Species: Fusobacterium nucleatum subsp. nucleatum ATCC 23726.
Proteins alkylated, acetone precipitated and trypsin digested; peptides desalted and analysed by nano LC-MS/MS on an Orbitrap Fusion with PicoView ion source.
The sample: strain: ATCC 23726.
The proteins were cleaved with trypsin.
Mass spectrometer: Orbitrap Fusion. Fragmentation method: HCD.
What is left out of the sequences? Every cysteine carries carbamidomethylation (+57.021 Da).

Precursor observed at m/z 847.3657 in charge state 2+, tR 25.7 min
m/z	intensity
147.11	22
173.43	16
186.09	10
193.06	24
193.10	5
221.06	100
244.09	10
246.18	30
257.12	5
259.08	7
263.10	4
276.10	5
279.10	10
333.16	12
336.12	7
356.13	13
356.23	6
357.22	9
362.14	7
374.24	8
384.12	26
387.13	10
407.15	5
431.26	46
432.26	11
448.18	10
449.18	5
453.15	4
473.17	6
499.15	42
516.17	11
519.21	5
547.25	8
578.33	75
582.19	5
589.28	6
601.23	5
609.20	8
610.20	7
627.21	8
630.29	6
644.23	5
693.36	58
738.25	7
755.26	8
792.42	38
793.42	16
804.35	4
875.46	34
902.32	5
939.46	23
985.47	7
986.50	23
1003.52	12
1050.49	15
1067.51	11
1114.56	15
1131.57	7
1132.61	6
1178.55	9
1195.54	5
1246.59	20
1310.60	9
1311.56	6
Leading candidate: M(+31.99)GYDQQM(+15.99)VDFGQVK - 90%
Precursor error: +2.6 ppm | Intensity explained: 76% | Bond coverage: 12 of 13 | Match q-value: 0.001 | Species: Fusobacterium nucleatum | Precursor neutral mass: 1692.717 Da | Order not shown by the fragments: M1-G2
Fragment matches:
147.11  y1
186.09  int GQ
193.06  a2
221.06  b2
244.09  int DQ
246.18  y2
257.12  int QQ
263.10  int DF
276.10  int QM(+15.99)
279.10  int YD
333.16  int FGQ
336.12  int GYD
356.13  a3
357.22  y3-NH3
362.14  int M(+15.99)VD
374.24  y3
384.12  b3
431.26  y4
448.18  int DFGQ
499.15  b4
578.33  y5
589.28  y10-H2O++
609.20  b5-H2O
627.21  b5
693.36  y6
738.25  b6-NH3
755.26  b6
792.42  y7
875.46  y8-CH4SO
939.46  y8
1003.52  y9-CH4SO
1050.49  y9-NH3
1067.51  y9
1131.57  y10-CH4SO
1178.55  y10-NH3
1310.60  y11